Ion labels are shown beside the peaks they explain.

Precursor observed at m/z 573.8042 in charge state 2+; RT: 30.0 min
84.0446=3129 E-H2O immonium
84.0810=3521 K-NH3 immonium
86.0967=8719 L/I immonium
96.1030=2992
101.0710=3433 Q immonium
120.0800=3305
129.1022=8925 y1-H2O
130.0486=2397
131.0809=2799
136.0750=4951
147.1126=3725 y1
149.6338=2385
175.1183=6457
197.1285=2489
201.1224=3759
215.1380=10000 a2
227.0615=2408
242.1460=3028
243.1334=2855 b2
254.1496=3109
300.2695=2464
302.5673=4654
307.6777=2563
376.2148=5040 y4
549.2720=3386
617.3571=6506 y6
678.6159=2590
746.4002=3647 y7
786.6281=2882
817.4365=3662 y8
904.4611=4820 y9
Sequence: ELSAELQGATK (prob. 99%)
Modifications: none; Formula: C48H83N13O19; Error: +0.9 ppm; Cleavages seen: 6 of 10; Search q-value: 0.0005; From protein: Carrier domain-containing protein (ASPBRDRAFT_165333, A0A1L9UYY9); Protein's organism: Aspergillus brasiliensis; Neutral mass: 1145.594 Da

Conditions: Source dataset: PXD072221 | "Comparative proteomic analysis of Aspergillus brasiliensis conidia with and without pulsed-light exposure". Species sampled: Aspergillus brasiliensis CBS 101740. Experimental condition: strain: CBS 101740; material: conidia; treatment: untreated control; dose: 0 J/cm2. Proteins were digested with trypsin. Spectrometer: Q Exactive HF.